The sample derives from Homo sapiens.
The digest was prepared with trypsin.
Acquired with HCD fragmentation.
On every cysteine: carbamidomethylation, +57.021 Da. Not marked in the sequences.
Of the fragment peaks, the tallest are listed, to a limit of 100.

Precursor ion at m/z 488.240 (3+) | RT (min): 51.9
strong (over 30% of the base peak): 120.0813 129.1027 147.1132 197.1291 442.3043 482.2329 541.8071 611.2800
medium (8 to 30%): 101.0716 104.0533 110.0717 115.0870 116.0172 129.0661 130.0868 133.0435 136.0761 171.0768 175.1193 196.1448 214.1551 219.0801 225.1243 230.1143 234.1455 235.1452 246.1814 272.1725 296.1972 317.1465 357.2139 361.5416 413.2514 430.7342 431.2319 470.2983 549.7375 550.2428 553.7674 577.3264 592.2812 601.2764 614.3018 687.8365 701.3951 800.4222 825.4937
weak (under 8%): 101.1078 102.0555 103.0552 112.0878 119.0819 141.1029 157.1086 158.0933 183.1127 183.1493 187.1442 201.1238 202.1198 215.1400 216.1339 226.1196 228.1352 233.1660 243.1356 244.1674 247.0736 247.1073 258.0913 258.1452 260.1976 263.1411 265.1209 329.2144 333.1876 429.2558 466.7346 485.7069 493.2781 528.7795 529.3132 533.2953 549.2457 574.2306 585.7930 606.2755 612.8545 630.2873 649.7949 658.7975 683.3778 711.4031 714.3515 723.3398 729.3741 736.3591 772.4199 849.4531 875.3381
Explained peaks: 101.0716 a1; 101.1078 immonium K; 104.0533 immonium M; 112.0878 immonium R-NH3; 129.1027 y1-H2O; 130.0868 y1-NH3; 147.1132 y1; 214.1551 a2; 216.1339 y2-H2O; 225.1243 b2-NH3; 234.1455 y2; 430.7342 y7++; 431.2319 y7++ isotope; 482.2329 prec-H2O+++; 485.7069 b8-H2O++; 549.7375 b9-H2O++; 550.2428 b9-H2O++ isotope; 553.7674 y9++; 606.2755 b10-H2O++; 611.2800 y10++; 649.7949 b11-H2O++; 658.7975 b11++
Peptide candidates: {"QIDMDNDRQLSK": "90%"}
PTMs: none | Molecular formula: C58H99N19O23S | Monoisotopic mass: 1461.6882 Da | Bond coverage: 5 of 11 | From protein: Peptidyl-prolyl cis-trans isomerase FKBP7 (FKBP7, Q9Y680) | Position in protein: 156-167 | Observed mass: 1461.698 Da | Order taken from the database: Q1-I2, M4-D5, N6-L10